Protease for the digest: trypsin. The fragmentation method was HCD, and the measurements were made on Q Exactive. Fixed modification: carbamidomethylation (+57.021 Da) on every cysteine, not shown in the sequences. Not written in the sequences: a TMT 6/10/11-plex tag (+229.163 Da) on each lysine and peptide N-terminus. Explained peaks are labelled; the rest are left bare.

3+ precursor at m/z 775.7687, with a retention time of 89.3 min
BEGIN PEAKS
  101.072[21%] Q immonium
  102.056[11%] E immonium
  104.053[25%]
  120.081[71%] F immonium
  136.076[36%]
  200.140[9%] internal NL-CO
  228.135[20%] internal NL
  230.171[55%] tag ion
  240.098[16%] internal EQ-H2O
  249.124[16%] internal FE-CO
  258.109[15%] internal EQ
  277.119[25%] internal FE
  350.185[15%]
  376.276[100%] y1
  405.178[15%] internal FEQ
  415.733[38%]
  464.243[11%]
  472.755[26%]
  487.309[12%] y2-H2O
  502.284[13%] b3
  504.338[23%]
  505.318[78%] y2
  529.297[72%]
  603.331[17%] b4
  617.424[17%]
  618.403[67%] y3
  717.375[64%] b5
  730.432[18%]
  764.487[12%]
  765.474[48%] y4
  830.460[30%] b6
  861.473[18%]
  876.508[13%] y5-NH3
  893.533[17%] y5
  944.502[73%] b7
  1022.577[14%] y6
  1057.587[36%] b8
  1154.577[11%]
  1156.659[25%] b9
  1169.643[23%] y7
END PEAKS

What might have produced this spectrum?
NTGTNLNLVFEQFLEK
Confidence in the match: 0.99

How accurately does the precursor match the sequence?
Theoretical m/z 775.7667; mass error +2.6 ppm.

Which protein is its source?
C3/C5 convertase (LOC100707990, I3JBG0), residues 336 to 351 (other genes whose proteins hold it: 1).

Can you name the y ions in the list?
y1, y2, y3, y4, y5, y6 and y7.